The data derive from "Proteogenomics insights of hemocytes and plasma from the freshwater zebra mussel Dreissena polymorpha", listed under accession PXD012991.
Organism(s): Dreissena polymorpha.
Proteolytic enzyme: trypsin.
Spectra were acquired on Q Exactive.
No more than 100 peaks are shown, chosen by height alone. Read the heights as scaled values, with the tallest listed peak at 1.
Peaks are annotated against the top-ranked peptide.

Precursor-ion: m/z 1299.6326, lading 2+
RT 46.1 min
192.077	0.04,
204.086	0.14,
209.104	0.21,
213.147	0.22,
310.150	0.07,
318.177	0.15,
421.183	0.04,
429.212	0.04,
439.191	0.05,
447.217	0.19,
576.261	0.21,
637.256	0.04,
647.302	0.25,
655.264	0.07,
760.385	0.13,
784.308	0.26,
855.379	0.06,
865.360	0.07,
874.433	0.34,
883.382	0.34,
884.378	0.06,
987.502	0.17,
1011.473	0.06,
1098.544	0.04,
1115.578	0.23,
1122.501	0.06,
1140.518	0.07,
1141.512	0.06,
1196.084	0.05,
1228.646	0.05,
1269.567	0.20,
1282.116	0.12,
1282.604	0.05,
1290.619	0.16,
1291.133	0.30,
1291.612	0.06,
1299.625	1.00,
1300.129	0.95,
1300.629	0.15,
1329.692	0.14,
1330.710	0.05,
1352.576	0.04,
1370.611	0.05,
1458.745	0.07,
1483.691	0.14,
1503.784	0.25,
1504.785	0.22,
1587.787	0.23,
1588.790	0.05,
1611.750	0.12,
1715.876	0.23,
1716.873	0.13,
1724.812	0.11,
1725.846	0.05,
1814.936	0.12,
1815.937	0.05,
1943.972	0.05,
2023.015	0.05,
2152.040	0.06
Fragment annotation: [(1299.625, "precursor(2+)"), (1300.129, "precursor(2+) M+1"), (874.433, "y8"), (883.382, "b8"), (1291.133, "precursor-NH3(2+)"), (784.308, "b7"), (647.302, "y6"), (1115.578, "y10"), (1587.787, "y14"), (1715.876, "y15"), (209.104, "b2"), (576.261, "y5"), (1269.567, "b11"), (447.217, "y4"), (987.502, "y9"), (1290.619, "precursor-H2O(2+)"), (1300.629, "precursor(2+) M+2"), (318.177, "y3"), (1483.691, "b13"), (1329.692, "y12"), (1716.873, "y15 M+1"), (760.385, "y7"), (1611.750, "b14"), (1814.936, "y16"), (1724.812, "b15"), (1458.745, "y13"), (1140.518, "b10"), (310.150, "b3"), (865.360, "b8-H2O"), (655.264, "b6"), (2152.040, "b19"), (1011.473, "b9"), (884.378, "b8 M+1"), (855.379, "a8"), (1122.501, "b10-H2O"), (1141.512, "b10 M+1"), (1370.611, "b12"), (1943.972, "y17"), (439.191, "b4"), (1228.646, "y11"), (1588.790, "y14 M+1"), (1815.937, "y16 M+1"), (2023.015, "b18"), (637.256, "b6-H2O"), (1352.576, "b12-H2O"), (1098.544, "y10-NH3"), (421.183, "b4-H2O"), (429.212, "y4-H2O")]
First choice: AHTESEEVKEETLQINLAEEGNK 0.99
Modifications: none
Formula: C108H176N30O44
Precursor error: +1.9 ppm
Explained intensity: 86%
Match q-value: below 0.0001
Protein: Microtubule-associated protein futsch (DPMN_103399, A0A9D4H9P8)
Position in protein: 293-315
Taxon: Dreissena polymorpha
Precursor neutral mass: 2597.251 Da
Order not fixed by the main ion series: A1-H2, S5-E6, G21-K23